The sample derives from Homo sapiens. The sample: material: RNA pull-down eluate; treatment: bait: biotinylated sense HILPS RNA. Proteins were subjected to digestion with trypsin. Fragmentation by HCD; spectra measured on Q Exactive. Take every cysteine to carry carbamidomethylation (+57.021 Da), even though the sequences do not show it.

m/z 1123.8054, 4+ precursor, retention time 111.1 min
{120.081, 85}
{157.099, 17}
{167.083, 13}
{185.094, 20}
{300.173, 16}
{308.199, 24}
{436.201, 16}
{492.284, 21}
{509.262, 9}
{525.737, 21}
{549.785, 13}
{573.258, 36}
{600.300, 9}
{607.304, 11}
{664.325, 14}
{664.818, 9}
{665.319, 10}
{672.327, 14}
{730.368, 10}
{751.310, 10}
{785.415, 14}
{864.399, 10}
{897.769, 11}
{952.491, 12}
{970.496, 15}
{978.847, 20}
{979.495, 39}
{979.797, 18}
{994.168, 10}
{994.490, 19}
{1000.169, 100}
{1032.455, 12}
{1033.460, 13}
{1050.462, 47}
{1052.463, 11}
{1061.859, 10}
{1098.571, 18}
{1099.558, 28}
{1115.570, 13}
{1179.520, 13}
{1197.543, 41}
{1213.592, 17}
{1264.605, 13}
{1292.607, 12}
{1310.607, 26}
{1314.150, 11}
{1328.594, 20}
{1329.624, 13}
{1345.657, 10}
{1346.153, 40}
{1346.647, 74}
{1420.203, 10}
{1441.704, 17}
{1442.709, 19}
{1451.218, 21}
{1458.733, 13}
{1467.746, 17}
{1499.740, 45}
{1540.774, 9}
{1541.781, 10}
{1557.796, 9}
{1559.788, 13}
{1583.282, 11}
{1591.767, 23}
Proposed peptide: LWESM[Oxidation]STQAFLPSPPLPSDMLTYTELVLDDQGQLVHM[Oxidation]NR
Reliability: 90%
Could also be: n/a
Modifications: oxidation on M5 and oxidation on M37
Calculated monoisotopic mass: 4491.1437 Da
Precursor error: +10.9 ppm
Cleavages seen: 17 of 38
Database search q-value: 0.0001
Order not shown by the fragments: L1-W2, E3-A9, P12-S13, P15-L16, P17-L26, G32-Q33, M37-R39
Peak assignments: {"imm F": 120.081, "int. PS-CO": 157.099, "int. PS-H2O": 167.083, "int. PS": 185.094, "b2": 300.173, "int. PPL": 308.199, "y3": 436.201, "int. PSPPL": 492.284, "y4-CH4SO": 509.262, "y9++": 549.785, "y4": 573.258, "y10++": 607.304, "y11++": 664.818, "y11++ isotope": 665.319, "y5": 672.327, "y6": 785.415, "y23+++": 897.769, "y8": 970.496, "y26+++": 1000.169, "b9-H2O": 1032.455, "b9-H2O isotope": 1033.460, "b9": 1050.462, "y9": 1098.571, "b10-H2O": 1179.520, "b10": 1197.543, "y10": 1213.592, "y11-CH4SO": 1264.605, "b11-H2O": 1292.607, "b11": 1310.607, "y23-CH4SO++": 1314.150, "y11": 1328.594, "y23++": 1346.153, "y23++ isotope": 1346.647, "y12": 1441.704, "y25-NH3++": 1442.709, "y25++": 1451.218, "y26-CH4SO++": 1467.746, "y26++": 1499.740, "y13": 1540.774, "y13 isotope": 1541.781, "y28-NH3++": 1583.282, "b14": 1591.767}